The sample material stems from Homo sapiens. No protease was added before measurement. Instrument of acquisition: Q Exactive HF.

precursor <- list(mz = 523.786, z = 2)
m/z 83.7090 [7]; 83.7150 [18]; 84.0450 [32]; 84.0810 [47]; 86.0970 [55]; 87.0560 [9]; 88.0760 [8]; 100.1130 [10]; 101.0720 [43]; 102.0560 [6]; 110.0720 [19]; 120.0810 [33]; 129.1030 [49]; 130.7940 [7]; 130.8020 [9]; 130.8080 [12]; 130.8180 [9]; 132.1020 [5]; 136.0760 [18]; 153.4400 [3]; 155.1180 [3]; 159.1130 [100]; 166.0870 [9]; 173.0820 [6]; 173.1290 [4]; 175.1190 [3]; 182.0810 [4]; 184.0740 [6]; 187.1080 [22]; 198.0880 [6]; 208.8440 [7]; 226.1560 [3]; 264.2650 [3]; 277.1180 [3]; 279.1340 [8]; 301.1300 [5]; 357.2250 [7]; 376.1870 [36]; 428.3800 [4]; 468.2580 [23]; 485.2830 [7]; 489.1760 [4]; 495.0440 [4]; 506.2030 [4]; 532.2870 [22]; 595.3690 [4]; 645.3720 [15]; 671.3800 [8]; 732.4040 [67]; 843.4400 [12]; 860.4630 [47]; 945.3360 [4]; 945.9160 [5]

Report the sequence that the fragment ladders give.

A precursor at m/z 523.786 with charge 2+ means a neutral mass of 1045.557 Da.

Beginning at water plus a proton (19.018), read the y ions from the C-terminus:
y1 182.0810: +163.0632 = Y
y2 279.1340: +97.0530 = P
y3 376.1870: +97.0530 = P
y4 532.2870: +156.1000 = R
y5 645.3720: +113.0850 = L/I
y6 732.4040: +87.0320 = S
y7 860.4630: +128.0590 = Q
Interval from the last y ion to the full peptide (MH+): 186.10 = a mass that would fit S + V

b series, read from the N-terminus, beginning at a proton (1.007):
b2 187.1080: +186.1007 = a mass that would fit S + V
b? 671.3800: +484.2720 = a gap that this step does not resolve
Interval from the last b ion to the full peptide (MH+ less H2O): 357.17 = a gap that this step does not resolve

Putting the steps together: <gap 186.1007>QSLRPPY. This is not a full sequence. I and L are not distinguished.

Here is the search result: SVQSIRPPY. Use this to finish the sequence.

- SV: calculated 186.100, observed 186.1007
The whole peptide comes to 1045.556 Da, against 1045.557 measured.

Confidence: almost certain
Peak assignments: imm(Q-NH3) = 84.05, imm(L/I) = 86.10, imm(Q) = 101.07, imm(Y) = 136.08, a2 = 159.11, y1 = 182.08, b2 = 187.11, y2 = 279.13, internal SIR = 357.23, y3 = 376.19, internal QSIR = 485.28, y4 = 532.29, y5 = 645.37, b6 = 671.38, y6 = 732.40, y7-NH3 = 843.44, y7 = 860.46